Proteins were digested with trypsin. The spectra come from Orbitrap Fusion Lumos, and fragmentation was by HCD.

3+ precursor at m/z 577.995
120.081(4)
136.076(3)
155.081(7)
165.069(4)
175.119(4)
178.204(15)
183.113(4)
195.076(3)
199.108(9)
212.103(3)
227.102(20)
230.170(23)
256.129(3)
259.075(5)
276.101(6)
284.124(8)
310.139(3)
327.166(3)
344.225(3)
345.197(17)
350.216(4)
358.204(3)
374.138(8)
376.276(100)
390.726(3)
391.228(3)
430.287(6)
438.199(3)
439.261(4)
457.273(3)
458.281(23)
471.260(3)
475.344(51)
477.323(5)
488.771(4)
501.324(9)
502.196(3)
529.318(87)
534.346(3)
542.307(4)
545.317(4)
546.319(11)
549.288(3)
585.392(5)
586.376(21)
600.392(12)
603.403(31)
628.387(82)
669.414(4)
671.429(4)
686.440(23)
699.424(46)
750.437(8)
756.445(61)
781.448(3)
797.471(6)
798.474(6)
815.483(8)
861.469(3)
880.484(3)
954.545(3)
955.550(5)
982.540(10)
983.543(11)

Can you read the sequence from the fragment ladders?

The precursor sits at m/z 577.995 with charge 3+, so the neutral mass is 1730.963 Da.

With water plus a proton (19.018) as the starting point, the y ladder from the C-terminus reads:
y1 376.276: +357.258 = K(+229.16)
y2 475.344: +99.068 = V
y3 603.403: +128.059 = Q
y4 750.437: +147.034 = M(+15.99)
Subtract the last y ion from the whole peptide (MH+): 981.53 = a stretch of undetermined residues

Reading the b ions from the N-terminus, with a proton (1.007) as the start:
b1 345.197: +344.190 = D with the terminal +229.16
b2 458.281: +113.084 = L/I
b3 529.318: +71.037 = A
b4 628.387: +99.069 = V
b5 699.424: +71.037 = A
b6 756.445: +57.021 = G
b8 982.540: +226.095 = a gap, perhaps E + P

Reading, N- to C-terminus: [TMT6plex]-DLAVAG<226.095>M[Oxidation]QVK[TMT6plex] (unresolved stretches are given as masses). Mass does not tell L from I, so L stands for either.

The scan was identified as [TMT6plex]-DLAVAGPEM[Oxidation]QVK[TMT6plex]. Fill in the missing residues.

The gap of 226.095 is PE, calculated 226.095.
The whole peptide comes to 1730.964 Da, against 1730.963 measured.

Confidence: 0.99
Explained peaks:
155.081 int GP
199.108 int PE-CO
227.102 int PE
230.170 tag ion
276.101 int M[Oxidation]Q
284.124 int GPE
345.197 b1
374.138 int PEM[Oxidation]
376.276 y1
430.287 a2
458.281 b2
475.344 y2
488.771 y6²⁺
501.324 a3
502.196 int PEM[Oxidation]Q
529.318 b3
585.392 y3-H2O
586.376 y3-NH3
600.392 a4
603.403 y3
628.387 b4
671.429 a5
686.440 y4-CH4SO
699.424 b5
750.437 y4
756.445 b6
815.483 y5-CH4SO
861.469 y5-H2O
954.545 a8
982.540 b8
983.543 b8 13C